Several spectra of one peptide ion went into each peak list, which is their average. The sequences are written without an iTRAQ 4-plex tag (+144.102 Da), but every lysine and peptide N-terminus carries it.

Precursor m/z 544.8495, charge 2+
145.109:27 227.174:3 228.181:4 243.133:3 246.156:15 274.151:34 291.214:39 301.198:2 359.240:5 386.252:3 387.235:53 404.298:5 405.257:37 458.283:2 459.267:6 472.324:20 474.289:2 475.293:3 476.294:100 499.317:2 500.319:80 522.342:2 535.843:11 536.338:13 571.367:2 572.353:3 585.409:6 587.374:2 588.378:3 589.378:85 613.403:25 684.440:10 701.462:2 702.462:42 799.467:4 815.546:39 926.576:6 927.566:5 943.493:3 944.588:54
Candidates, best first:
- ELLIANK (confident)
Molecular formula: C44[13C]6H89N11[15N]2O13; Cleavages seen: 6 of 6; Residues whose order the peaks leave open: none
What each peak is:
ion	m/z
y1 +K	291.214
y2 +N	405.257
y3 +A	476.294
y4 +I	589.378
y5 +L	702.462
y6 +L	815.546
b1 +E	274.151
b2 +L	387.235
b3 +L	500.319
b4 +I	613.403
b5 +A	684.440
y3-H2O	458.283
y3-NH3	459.267
y4-H2O	571.367
y4-NH3	572.353
a1	246.156
a2	359.240
a3	472.324
a4	585.409
prec-H2O^2+	535.843
prec-NH3^2+	536.338
int(LL)	227.174
intact tag	145.109

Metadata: Organism of origin: Plasmodium falciparum. Note that fragmentation was by HCD.